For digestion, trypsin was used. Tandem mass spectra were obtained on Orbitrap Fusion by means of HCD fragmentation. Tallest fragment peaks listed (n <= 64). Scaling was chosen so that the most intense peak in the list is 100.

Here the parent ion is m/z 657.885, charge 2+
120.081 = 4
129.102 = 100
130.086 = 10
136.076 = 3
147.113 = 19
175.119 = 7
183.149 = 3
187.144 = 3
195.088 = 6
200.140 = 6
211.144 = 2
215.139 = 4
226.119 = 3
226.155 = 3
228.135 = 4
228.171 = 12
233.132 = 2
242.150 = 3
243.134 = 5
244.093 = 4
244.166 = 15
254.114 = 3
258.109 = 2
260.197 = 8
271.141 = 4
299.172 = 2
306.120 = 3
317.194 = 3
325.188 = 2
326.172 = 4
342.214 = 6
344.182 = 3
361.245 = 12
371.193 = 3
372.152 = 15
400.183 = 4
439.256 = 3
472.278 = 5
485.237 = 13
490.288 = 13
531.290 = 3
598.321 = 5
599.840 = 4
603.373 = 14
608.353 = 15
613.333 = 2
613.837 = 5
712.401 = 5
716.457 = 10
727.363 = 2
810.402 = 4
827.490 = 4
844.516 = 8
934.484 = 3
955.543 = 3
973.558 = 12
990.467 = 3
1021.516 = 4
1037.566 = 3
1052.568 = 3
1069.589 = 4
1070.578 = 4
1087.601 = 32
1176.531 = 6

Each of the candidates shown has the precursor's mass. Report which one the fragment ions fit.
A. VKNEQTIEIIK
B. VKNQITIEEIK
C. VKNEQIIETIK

Answer C: VKNEQIIETIK.

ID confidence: secure, 99%
Matched peaks:
- y(1)-H2O, 129.102
- y(1)-NH3, 130.086
- y(1), 147.113
- int TI-CO, 187.144
- b(2)-NH3, 211.144
- int TI, 215.139
- b(2), 228.171
- int QI, 242.150
- int IE, 243.134
- int NE, 244.093
- int EQ, 258.109
- y(2), 260.197
- b(3)-NH3, 325.188
- int IET-H2O, 326.172
- b(3), 342.214
- int IET, 344.182
- y(3), 361.245
- int EQI, 371.193
- int NEQ, 372.152
- y(4)-H2O, 472.278
- int NEQI, 485.237
- y(4), 490.288
- y(10)-NH3++, 599.840
- y(5), 603.373
- y(10)++, 608.353
- b(6), 712.401
- y(6), 716.457
- y(7)-NH3, 827.490
- y(7), 844.516
- y(8)-H2O, 955.543
- y(8), 973.558
- b(9)-H2O, 1037.566
- y(9)-H2O, 1069.589
- y(9)-NH3, 1070.578
- y(9), 1087.601